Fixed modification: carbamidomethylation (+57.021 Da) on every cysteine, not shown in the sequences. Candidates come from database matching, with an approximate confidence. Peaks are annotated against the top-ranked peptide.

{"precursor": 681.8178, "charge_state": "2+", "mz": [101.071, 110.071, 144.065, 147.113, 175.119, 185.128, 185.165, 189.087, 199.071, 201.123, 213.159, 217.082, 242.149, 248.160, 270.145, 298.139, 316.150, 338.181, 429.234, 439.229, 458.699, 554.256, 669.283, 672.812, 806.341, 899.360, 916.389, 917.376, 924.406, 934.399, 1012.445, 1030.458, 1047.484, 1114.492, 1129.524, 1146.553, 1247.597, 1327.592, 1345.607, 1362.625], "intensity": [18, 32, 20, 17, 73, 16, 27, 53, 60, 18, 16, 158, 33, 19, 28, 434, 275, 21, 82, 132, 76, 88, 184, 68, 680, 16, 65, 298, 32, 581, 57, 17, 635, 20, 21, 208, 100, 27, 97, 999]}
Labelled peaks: 101.071 (Imm-Q), 110.071 (Imm-H), 175.119 (y1), 185.165 (int. VI-CO), 189.087 (a2), 199.071 (b2-H2O), 201.123 (int. TV), 213.159 (int. VI), 217.082 (b2), 242.149 (int. IQ), 298.139 (b3-H2O), 316.150 (b3), 338.181 (y2), 429.234 (b4), 439.229 (y3), 458.699 (y7-H2O²⁺), 554.256 (y4), 669.283 (y5), 672.812 (p-H2O²⁺), 806.341 (y6), 916.389 (y7-H2O), 917.376 (y7-NH3), 924.406 (b8), 934.399 (y7), 1030.458 (y8-NH3), 1047.484 (y8), 1129.524 (y9-NH3), 1146.553 (y9), 1247.597 (y10), 1362.625 (p)
Shortlist:
  DTVIQHDDTYR | almost certain, 99%
Modifications: none
Monoisotopic mass: 1361.6212 Da
Matched intensity: 95%
Bonds covered: 10 of 10
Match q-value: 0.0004

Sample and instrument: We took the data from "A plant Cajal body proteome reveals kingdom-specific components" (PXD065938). Source organism: Nicotiana benthamiana. The sample: material: leaf nuclear fractions and isolated Cajal bodies; extract: fluorescence-activated sorted nuclei and particles, crosslink reversed; method: label-free, Orbitrap Exploris 480, top20 HCD; pooled peak list. The digestion used trypsin. These are deconvoluted peaks, so an ion of higher charge, the precursor included, can appear at its 1+ m/z.